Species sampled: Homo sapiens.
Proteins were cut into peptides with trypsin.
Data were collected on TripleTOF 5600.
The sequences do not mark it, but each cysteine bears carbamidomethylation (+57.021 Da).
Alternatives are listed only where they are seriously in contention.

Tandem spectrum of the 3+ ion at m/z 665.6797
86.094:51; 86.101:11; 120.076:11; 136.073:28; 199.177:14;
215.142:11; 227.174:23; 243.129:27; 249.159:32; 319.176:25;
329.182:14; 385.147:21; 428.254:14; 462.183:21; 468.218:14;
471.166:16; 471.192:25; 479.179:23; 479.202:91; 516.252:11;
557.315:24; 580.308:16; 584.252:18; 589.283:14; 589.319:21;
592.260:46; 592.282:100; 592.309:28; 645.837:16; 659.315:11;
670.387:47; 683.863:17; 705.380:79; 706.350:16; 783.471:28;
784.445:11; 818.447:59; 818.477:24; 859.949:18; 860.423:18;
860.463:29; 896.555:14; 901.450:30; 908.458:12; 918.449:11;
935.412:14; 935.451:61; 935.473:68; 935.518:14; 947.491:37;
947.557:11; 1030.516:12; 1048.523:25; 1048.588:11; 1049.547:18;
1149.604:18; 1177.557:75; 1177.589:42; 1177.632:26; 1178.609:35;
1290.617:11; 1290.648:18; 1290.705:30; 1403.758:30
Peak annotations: y_3 at 319.176, y_4 at 479.202, y_5 at 592.282, y_6 at 705.380, y_7 at 818.447, y_8 at 947.491, y_14²⁺ at 859.949, b_7 at 935.473, b_9 at 1177.589, b_10 at 1290.648, b_10²⁺ at 645.837, b_11 at 1403.758, y_4-NH3 at 462.183, b_7-NH3 at 918.449, b_8-H2O at 1030.516, a_2 at 249.159, int LL at 227.174, imm(L/I) at 86.094
Best match: YLFRPEEIELLICGSR
Probability correct: 0.99
Molecular formula: C90H143N23O26S; Precursor mass error: -6.1 ppm; Bonds covered: 8 of 15; Measured neutral mass: 1994.017 Da; Order not shown by the fragments: Y1-L2, F3-E7, G14-R16